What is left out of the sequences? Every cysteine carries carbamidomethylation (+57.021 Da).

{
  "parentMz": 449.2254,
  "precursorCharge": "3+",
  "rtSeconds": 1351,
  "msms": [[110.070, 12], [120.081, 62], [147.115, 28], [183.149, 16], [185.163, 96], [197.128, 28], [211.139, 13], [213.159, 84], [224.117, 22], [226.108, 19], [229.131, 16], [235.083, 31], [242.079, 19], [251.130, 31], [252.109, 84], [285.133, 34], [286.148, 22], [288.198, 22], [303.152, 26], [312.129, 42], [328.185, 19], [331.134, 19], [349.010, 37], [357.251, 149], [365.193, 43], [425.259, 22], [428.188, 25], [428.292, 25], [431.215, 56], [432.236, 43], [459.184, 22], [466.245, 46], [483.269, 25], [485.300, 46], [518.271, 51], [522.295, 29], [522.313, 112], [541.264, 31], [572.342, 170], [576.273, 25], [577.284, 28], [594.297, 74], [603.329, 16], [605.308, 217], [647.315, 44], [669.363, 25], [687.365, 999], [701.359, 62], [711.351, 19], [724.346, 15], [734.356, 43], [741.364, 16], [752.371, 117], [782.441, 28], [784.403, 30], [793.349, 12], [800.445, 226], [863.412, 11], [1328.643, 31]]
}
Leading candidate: NHLTQFSSHFK [0.99]
PTMs: none
Formula: C61H88N18O17
Calculated monoisotopic mass: 1344.6575 Da
Error: -2.3 ppm
Share of listed intensity explained: 26%
Cleavages seen: 7 of 10
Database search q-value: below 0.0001
Precursor neutral mass: 1344.654 Da
Peak annotations:
147.115: y1 +K
518.271: y4 +SHF
605.308: y5 +S
303.152: y5^2
752.371: y6 +F
252.109: b2 +NH
365.193: b3 +L
466.245: b4 +T
594.297: b5 +Q
741.364: b6 +F
251.130: y4-NH3^2
734.356: y6-H2O
863.412: y7-NH3
235.083: b2-NH3
724.346: b6-NH3
224.117: a2
312.129: int. SSH
110.070: H immonium
120.081: F immonium

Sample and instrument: Protease used: trypsin.